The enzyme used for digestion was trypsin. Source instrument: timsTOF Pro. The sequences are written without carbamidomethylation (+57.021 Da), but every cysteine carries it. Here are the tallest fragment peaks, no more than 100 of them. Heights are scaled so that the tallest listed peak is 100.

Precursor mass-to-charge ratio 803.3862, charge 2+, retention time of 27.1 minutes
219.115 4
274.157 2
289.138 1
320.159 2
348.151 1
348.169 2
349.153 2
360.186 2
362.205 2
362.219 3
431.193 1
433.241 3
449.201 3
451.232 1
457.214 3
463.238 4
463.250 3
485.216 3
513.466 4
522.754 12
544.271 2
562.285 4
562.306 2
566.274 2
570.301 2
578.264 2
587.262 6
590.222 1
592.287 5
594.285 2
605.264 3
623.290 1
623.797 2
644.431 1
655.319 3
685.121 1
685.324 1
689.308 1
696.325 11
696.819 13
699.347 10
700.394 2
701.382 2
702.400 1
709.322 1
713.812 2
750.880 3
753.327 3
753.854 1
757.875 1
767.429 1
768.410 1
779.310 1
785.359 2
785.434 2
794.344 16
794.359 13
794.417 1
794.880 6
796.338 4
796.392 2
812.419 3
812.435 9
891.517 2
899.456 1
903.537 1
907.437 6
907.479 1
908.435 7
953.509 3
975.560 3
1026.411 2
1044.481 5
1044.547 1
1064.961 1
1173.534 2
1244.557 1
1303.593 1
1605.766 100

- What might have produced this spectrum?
  TIFAEHISDECKR - 90%; alternatively TIFAEHLSDECKR - 10%
I/L variants: identical fragment masses.

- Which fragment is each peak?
  - 362.205: b3
- 433.241: b4
- 451.232: int. AEHI
- 463.250: y3
- 485.216: int. FAEH
- 522.754: y8 2+
- 544.271: b5-H2O
- 562.285: b5
- 578.264: y9-H2O 2+
- 587.262: y9 2+
- 592.287: y4
- 689.308: y5-H2O
- 696.325: y11 2+
- 699.347: b6
- 794.344: y6
- 794.417: b7-H2O
- 794.880: parent-NH3 2+
- 812.435: b7
- 899.456: b8
- 907.437: y7
- 1044.481: y8
- 1173.534: y9
- 1244.557: y10
- 1605.766: parent